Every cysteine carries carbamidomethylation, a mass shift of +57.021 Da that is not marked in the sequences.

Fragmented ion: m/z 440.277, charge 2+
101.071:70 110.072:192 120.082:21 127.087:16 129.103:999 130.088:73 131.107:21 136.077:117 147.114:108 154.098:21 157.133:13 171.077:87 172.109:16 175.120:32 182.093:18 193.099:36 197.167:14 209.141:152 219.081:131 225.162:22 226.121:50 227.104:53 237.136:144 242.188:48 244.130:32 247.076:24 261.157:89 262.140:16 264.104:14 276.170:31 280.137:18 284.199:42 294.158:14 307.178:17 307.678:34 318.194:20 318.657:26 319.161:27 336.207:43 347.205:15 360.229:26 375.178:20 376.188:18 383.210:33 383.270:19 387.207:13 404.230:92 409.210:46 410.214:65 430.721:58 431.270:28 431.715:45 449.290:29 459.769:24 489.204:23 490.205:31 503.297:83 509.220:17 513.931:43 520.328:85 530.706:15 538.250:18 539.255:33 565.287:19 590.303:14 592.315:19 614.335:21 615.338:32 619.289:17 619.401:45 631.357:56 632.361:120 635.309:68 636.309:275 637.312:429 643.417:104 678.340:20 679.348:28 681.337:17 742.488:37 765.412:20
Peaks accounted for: 110.072 imm(H), 129.103 y1-H2O, 130.088 y1-NH3, 147.114 y1, 209.141 a2, 237.136 b2, 244.130 y2-NH3, 261.157 y2, 284.199 int. VLA, 318.194 b3-H2O, 336.207 b3, 360.229 y3, 383.270 int. VVLA, 431.270 y4, 449.290 b4, 520.328 b5, 619.401 b6, 643.417 y6, 742.488 y7
Matches:
* HVVLAVNK: near certain, 99%
Modifications: none
Calculated mass: 878.5338 Da
Share of listed intensity explained: 44%
Precursor neutral mass: 878.539 Da
Order not fixed by the main ion series: none

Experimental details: The study's record names Methylocystis rosea SV97 and Methylocapsa palsarum. Recorded for this sample: strain: MG08; material: cells from filter culture. The digestion used trypsin. Fragmentation by HCD; spectra measured on Orbitrap Exploris 480.